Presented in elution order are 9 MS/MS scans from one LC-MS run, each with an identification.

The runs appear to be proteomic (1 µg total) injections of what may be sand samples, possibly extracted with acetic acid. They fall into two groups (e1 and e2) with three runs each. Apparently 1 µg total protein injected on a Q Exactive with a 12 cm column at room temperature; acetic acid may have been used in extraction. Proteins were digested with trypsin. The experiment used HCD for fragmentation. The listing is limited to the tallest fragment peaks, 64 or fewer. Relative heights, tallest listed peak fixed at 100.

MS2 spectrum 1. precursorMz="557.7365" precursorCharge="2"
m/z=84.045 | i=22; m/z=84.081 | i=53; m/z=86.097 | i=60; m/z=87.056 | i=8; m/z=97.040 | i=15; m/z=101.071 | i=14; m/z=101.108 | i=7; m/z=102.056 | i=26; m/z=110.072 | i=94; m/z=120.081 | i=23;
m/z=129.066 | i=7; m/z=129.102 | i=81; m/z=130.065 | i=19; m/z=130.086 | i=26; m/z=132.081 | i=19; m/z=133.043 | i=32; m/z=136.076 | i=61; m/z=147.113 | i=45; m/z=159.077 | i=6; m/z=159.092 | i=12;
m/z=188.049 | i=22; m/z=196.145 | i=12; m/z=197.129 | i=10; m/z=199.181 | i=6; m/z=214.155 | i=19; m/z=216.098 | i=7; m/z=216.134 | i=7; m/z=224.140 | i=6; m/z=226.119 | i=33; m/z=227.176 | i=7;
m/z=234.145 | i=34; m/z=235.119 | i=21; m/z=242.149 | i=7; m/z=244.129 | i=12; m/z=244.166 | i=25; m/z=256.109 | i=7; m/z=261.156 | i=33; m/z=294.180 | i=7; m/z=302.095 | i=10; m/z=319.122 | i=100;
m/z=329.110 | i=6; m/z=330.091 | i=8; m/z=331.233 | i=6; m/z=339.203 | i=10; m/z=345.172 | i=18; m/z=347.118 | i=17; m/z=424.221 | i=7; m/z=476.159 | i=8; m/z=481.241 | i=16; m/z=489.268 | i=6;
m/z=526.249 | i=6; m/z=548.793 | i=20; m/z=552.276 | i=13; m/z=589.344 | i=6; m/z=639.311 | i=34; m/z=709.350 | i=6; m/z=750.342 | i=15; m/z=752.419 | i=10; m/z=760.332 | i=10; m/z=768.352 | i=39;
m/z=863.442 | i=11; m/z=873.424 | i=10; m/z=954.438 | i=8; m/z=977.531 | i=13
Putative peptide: C(+57.02)WESAGYNK (99%)
Fragment matches:
m/z 84.045: immonium E-H2O
m/z 84.081: immonium K-NH3
m/z 87.056: immonium N
m/z 101.108: immonium K
m/z 102.056: immonium E
m/z 129.102: y1-H2O
m/z 130.086: y1-NH3
m/z 133.043: a1
m/z 136.076: immonium Y
m/z 147.113: y1
m/z 159.092: immonium W
m/z 216.098: int SAG
m/z 244.129: y2-NH3
m/z 261.156: y2
m/z 319.122: a2
m/z 329.110: b2-H2O
m/z 347.118: b2
m/z 424.221: y3
m/z 476.159: b3
m/z 481.241: y4
m/z 552.276: y5
m/z 639.311: y6
m/z 750.342: y7-H2O
m/z 768.352: y7
m/z 954.438: y8
Probably co-isolated: HPQLLYESK, 2+, precursor 557.80. Ions: y2 234.145, b2 235.119, y4 526.249, b5 589.344, y6 752.419, y8 977.531

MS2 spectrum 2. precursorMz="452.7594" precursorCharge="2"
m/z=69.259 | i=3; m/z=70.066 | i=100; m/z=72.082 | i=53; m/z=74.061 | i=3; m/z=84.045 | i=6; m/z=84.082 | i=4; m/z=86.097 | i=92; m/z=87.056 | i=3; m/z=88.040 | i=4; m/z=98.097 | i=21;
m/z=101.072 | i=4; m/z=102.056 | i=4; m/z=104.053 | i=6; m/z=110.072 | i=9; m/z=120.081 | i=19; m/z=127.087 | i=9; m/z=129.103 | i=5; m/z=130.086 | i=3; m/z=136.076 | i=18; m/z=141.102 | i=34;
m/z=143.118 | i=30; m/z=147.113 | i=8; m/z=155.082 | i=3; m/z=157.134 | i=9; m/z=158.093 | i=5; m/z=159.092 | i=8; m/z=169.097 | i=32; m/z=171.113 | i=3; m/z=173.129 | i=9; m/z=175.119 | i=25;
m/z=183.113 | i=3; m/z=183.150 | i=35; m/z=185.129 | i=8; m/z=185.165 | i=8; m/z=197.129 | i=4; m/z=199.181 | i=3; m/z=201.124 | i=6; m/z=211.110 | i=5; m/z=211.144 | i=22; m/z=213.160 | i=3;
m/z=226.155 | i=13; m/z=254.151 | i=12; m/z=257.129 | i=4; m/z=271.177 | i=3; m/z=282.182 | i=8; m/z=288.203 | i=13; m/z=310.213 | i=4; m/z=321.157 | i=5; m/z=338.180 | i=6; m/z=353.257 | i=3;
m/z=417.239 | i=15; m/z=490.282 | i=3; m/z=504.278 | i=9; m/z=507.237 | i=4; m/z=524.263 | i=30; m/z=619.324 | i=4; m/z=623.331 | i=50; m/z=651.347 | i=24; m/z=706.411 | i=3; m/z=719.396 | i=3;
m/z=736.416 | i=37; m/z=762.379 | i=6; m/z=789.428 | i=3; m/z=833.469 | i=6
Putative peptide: APLVWYR (90%)
Fragment matches:
m/z 70.066: immonium P
m/z 72.082: immonium V
m/z 86.097: immonium L/I
m/z 136.076: immonium Y
m/z 141.102: a2
m/z 158.093: y1-NH3
m/z 159.092: immonium W
m/z 169.097: b2
m/z 175.119: y1
m/z 183.150: int PL-CO
m/z 185.165: int LV-CO
m/z 211.144: int PL
m/z 213.160: int LV
m/z 282.182: b3
m/z 310.213: int PLV
m/z 321.157: y2-NH3
m/z 338.180: y2
m/z 417.239: y6(2+)
m/z 507.237: y3-NH3
m/z 524.263: y3
m/z 623.331: y4
m/z 736.416: y5
m/z 833.469: y6

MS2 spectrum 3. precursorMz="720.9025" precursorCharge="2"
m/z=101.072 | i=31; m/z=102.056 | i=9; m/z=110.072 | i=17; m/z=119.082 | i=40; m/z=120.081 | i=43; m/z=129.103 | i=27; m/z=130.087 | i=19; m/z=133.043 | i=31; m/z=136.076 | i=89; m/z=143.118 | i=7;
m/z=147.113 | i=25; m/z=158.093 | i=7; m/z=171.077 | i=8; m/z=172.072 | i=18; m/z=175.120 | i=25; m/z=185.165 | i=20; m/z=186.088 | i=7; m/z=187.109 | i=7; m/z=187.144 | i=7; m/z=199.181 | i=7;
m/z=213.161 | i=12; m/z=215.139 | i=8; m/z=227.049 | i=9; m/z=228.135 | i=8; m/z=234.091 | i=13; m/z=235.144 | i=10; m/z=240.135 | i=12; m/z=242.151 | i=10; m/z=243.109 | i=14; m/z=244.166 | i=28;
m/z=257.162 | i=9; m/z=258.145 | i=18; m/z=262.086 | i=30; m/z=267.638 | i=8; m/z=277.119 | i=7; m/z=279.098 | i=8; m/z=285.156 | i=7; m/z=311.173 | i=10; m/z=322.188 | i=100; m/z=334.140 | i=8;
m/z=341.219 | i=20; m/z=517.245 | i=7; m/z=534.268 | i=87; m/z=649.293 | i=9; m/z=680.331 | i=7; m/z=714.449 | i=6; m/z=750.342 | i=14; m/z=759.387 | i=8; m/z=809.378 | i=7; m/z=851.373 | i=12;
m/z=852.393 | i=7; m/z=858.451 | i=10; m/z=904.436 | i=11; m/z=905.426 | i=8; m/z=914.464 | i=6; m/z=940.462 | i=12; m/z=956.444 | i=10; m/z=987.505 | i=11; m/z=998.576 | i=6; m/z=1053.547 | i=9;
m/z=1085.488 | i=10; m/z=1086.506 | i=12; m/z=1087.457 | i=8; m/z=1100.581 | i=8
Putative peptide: AGNSLFHAAALLQK (90%)
Fragment matches:
m/z 101.072: a2
m/z 110.072: immonium H
m/z 120.081: immonium F
m/z 129.103: y1-H2O
m/z 130.087: y1-NH3
m/z 147.113: y1
m/z 243.109: b3
m/z 257.162: y2-H2O
m/z 258.145: y2-NH3
m/z 714.449: y7
m/z 852.393: b9-NH3
m/z 940.462: b10
m/z 998.576: y9
m/z 1053.547: b11
Probably co-isolated: ANGIEFEVYGEGR, 2+, precursor 720.84. Ions: y1 175.120, b2 186.088, y6 680.331, y7 809.378, y8 956.444, y9 1085.488

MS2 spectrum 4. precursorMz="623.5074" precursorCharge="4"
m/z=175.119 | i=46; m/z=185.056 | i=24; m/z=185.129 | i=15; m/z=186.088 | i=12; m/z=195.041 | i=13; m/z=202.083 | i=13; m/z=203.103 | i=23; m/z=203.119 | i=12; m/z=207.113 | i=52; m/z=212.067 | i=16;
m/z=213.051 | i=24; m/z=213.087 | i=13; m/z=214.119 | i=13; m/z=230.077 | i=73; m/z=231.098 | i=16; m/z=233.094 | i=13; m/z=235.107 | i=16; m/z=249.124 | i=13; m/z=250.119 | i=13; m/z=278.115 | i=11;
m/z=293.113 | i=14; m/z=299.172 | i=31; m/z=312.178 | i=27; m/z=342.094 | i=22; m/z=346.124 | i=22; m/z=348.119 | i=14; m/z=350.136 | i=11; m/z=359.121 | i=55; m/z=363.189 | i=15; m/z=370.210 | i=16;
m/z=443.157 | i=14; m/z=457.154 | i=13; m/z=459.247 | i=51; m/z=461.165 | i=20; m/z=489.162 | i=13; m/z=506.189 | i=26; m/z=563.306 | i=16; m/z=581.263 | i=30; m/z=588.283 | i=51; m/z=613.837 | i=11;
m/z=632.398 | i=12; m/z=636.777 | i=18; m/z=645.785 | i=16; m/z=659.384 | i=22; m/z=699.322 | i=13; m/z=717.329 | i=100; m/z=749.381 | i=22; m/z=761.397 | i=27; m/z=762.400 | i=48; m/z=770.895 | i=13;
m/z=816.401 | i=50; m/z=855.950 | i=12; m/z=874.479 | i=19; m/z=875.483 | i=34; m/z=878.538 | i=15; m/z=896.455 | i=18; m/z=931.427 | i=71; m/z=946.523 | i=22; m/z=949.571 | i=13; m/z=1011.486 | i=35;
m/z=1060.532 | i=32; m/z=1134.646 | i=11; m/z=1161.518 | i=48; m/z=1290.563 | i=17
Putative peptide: DNEFMTADNYETEDVEEFHR (99%)
Fragment matches:
m/z 175.119: y1
m/z 202.083: a2
m/z 203.103: int ET-CO
m/z 212.067: b2-H2O
m/z 213.051: b2-NH3
m/z 213.087: int ET-H2O
m/z 230.077: b2
m/z 231.098: int ET
m/z 233.094: int MT
m/z 250.119: int NY-CO
m/z 278.115: int NY
m/z 293.113: int YE
m/z 312.178: y2
m/z 342.094: b3-NH3
m/z 346.124: int TED
m/z 359.121: b3
m/z 459.247: y3
m/z 489.162: b4-NH3
m/z 506.189: b4
m/z 581.263: y9(2+)
m/z 636.777: y10-H2O(2+)
m/z 645.785: y10(2+)
m/z 699.322: y5-H2O
m/z 717.329: y5
m/z 816.401: y6
m/z 931.427: y7
m/z 1161.518: y9
m/z 1290.563: y10

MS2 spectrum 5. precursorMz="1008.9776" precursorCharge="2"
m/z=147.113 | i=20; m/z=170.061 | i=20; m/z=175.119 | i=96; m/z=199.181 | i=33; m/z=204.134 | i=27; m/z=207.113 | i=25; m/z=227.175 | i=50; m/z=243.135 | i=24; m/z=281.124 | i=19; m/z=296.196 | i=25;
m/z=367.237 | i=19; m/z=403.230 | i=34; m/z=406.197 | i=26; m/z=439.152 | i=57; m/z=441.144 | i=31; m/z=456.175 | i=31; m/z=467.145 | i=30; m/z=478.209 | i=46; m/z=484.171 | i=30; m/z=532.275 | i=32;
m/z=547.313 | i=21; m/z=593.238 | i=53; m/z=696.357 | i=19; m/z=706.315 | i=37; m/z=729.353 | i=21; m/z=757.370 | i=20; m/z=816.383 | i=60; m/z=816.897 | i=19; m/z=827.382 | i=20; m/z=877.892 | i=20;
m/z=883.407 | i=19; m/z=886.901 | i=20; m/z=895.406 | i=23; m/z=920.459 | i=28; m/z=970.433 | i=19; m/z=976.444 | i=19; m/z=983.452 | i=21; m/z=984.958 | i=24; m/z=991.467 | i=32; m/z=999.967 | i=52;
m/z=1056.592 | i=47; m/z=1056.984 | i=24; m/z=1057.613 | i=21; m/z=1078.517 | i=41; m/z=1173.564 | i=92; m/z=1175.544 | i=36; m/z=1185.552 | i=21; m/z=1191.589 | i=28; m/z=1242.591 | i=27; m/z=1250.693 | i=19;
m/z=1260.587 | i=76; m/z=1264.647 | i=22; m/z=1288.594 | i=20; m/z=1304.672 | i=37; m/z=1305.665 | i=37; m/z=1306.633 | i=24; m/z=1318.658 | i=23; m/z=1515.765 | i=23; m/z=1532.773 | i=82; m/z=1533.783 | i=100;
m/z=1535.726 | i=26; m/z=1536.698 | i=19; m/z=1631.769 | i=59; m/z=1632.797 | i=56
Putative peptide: WPMTQLSPQEIIDC(+57.02)NGK (90%)
Fragment matches:
m/z 147.113: y1
m/z 204.134: y2
m/z 478.209: y4
m/z 593.238: y5
m/z 696.357: int PQEIID
m/z 706.315: y6
m/z 757.370: b6
m/z 827.382: b7-NH3
m/z 999.967: parent-H2O(2+)
m/z 1173.564: y10
m/z 1242.591: y11-H2O
m/z 1260.587: y11

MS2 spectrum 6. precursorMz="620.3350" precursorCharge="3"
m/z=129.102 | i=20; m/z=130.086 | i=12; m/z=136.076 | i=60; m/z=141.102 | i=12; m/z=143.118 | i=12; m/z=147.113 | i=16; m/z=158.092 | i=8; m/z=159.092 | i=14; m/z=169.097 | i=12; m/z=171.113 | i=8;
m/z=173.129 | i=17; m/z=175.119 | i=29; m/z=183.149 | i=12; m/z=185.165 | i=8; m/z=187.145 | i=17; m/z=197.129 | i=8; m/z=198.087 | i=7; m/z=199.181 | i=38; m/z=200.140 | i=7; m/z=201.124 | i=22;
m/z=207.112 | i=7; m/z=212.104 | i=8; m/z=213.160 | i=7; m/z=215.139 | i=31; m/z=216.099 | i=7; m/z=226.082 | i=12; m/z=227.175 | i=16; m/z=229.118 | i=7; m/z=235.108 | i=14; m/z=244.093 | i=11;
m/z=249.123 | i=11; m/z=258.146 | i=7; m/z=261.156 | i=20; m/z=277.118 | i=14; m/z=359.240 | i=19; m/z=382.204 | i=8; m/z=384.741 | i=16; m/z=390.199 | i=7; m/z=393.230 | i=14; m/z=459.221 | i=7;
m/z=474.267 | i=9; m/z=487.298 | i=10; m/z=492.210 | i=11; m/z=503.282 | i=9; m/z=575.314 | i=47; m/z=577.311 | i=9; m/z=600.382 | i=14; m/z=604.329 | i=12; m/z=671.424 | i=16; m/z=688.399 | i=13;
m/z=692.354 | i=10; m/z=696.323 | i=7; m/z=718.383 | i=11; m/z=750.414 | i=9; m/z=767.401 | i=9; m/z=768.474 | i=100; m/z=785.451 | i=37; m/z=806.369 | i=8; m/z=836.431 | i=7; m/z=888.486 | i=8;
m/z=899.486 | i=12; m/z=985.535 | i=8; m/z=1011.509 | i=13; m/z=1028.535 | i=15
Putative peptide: IIFENTIENPLTDLAR (99%)
Fragment matches:
m/z 158.092: y1-NH3
m/z 175.119: y1
m/z 199.181: a2
m/z 227.175: b2
m/z 359.240: y3
m/z 390.199: int IFE
m/z 393.230: y7(2+)
m/z 474.267: y4
m/z 492.210: int FENT
m/z 503.282: b4
m/z 575.314: y5
m/z 688.399: y6
m/z 718.383: b6
m/z 785.451: y7
m/z 899.486: y8
m/z 1011.509: y9-NH3
m/z 1028.535: y9
Probably co-isolated: YAVSSAIAASGIPALLQAR, 3+, precursor 620.35. Ions: b2 235.108, y4 487.298, y5 600.382, y6 671.424, y7 768.474

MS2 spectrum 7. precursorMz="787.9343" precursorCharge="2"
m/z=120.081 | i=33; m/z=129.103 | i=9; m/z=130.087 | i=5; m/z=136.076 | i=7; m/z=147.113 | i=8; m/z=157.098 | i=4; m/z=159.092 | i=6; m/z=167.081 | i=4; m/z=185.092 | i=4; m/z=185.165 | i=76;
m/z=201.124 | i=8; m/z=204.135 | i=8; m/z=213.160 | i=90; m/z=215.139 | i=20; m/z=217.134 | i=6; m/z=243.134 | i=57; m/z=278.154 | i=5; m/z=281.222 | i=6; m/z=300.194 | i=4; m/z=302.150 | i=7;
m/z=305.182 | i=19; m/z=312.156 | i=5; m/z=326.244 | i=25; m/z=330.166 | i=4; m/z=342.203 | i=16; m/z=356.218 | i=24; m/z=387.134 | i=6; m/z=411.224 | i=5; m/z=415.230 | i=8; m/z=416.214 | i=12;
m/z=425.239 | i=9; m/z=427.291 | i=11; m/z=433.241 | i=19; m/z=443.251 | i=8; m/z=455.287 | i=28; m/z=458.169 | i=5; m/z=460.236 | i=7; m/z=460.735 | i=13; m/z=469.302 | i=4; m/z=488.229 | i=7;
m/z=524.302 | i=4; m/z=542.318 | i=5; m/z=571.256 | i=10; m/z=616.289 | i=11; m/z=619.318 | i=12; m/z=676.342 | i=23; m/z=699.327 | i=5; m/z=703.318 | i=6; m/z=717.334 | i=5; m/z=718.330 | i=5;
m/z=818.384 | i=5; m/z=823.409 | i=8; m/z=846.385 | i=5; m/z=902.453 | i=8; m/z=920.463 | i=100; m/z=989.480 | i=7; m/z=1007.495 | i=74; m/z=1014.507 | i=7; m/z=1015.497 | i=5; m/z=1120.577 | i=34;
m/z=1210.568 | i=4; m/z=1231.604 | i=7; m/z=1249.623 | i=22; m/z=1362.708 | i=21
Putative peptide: LVLELSPFGWQTGK (99%)
Fragment matches:
m/z 120.081: immonium F
m/z 129.103: y1-H2O
m/z 130.087: y1-NH3
m/z 147.113: y1
m/z 157.098: int SP-CO
m/z 159.092: immonium W
m/z 167.081: int SP-H2O
m/z 185.092: int SP
m/z 185.165: a2
m/z 201.124: int LS
m/z 204.135: y2
m/z 213.160: b2
m/z 215.139: int LE-CO
m/z 243.134: int LE
m/z 302.150: int PFG
m/z 305.182: y3
m/z 312.156: int ELS-H2O
m/z 326.244: b3
m/z 330.166: int ELS
m/z 342.203: int VLE
m/z 356.218: int LEL
m/z 415.230: y4-H2O
m/z 416.214: y4-NH3
m/z 427.291: a4
m/z 433.241: y4
m/z 443.251: int LELS
m/z 455.287: b4
m/z 460.735: y8(2+)
m/z 488.229: int PFGW
m/z 616.289: int PFGWQ
m/z 619.318: y5
m/z 676.342: y6
m/z 717.334: int PFGWQT
m/z 823.409: y7
m/z 902.453: y8-H2O
m/z 920.463: y8
m/z 989.480: y9-H2O
m/z 1007.495: y9
m/z 1120.577: y10
m/z 1231.604: y11-H2O
m/z 1249.623: y11
m/z 1362.708: y12
Probably co-isolated: C(+57.02)PEALFQPSFLGMESAGIHETSYNSIMK, 4+, precursor 786.87. Ions: y2 278.154, b3 387.134, b4 458.169, b5 571.256, b7 846.385

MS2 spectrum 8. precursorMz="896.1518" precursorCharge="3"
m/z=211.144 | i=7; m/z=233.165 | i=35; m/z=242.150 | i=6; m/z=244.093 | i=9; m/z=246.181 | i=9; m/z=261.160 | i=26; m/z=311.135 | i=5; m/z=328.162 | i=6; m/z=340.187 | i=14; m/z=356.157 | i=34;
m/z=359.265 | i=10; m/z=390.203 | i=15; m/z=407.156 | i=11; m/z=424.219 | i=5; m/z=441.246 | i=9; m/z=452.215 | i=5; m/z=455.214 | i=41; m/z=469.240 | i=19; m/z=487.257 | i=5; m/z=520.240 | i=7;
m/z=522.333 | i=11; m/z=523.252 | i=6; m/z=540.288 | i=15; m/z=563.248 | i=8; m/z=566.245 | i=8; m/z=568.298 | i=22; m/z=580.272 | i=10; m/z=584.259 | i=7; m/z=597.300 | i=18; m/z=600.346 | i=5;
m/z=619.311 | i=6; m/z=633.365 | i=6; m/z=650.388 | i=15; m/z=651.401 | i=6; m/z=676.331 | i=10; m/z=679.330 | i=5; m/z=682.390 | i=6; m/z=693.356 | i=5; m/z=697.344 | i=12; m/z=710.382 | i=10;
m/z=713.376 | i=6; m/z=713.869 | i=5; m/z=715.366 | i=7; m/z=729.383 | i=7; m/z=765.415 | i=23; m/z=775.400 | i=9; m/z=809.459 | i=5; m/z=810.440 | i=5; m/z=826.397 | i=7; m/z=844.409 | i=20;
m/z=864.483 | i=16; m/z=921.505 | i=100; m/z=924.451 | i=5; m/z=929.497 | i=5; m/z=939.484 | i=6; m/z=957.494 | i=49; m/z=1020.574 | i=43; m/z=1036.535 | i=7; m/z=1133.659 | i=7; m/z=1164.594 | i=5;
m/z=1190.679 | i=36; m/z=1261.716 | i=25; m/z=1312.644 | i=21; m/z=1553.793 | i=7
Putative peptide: FIEPIEDIPSGNIAGLVGVDQYLVK (99%)
Fragment matches:
m/z 211.144: int PI
m/z 233.165: a2
m/z 242.150: int IAG
m/z 244.093: int DQ
m/z 246.181: y2
m/z 261.160: b2
m/z 340.187: int IEP
m/z 356.157: int PSGN
m/z 359.265: y3
m/z 390.203: b3
m/z 407.156: int DQY
m/z 455.214: int PIED
m/z 469.240: b4-H2O
m/z 487.257: b4
m/z 520.240: int DQYL
m/z 522.333: y4
m/z 568.298: int PIEDI
m/z 600.346: b5
m/z 633.365: y5-NH3
m/z 650.388: y5
m/z 729.383: b6
m/z 765.415: y6
m/z 826.397: b7-H2O
m/z 844.409: b7
m/z 864.483: y7
m/z 921.505: y8
m/z 929.497: a8
m/z 939.484: b8-H2O
m/z 957.494: b8
m/z 1020.574: y9
m/z 1036.535: b9-H2O
m/z 1133.659: y10
m/z 1190.679: y11
m/z 1261.716: y12
m/z 1312.644: b12
m/z 1553.793: b15

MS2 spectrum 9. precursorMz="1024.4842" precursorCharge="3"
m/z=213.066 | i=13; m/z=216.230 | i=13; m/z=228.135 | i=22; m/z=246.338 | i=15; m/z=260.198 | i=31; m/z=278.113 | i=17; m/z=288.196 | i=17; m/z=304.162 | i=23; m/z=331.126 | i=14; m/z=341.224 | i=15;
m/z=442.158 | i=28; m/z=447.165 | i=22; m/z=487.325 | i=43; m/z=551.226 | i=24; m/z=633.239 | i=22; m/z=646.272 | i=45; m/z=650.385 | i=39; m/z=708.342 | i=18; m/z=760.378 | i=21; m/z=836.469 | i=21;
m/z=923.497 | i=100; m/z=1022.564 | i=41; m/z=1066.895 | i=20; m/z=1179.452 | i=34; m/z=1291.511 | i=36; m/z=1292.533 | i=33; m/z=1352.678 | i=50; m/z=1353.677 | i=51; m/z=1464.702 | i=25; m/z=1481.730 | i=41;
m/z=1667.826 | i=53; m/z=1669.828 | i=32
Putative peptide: ATNC(+57.02)WGNMENLISVETNDVSWYNILK (90%)
Fragment matches:
m/z 228.135: int NL
m/z 260.198: y2
m/z 278.113: int YN
m/z 331.126: int TND
m/z 447.165: b4
m/z 487.325: y4
m/z 551.226: int SWYN
m/z 633.239: b5
m/z 650.385: y5
m/z 836.469: y6
m/z 923.497: y7
m/z 1022.564: y8
m/z 1291.511: b11
m/z 1352.678: y11
m/z 1353.677: y11 isotope
m/z 1464.702: y12-NH3
m/z 1481.730: y12
m/z 1667.826: y14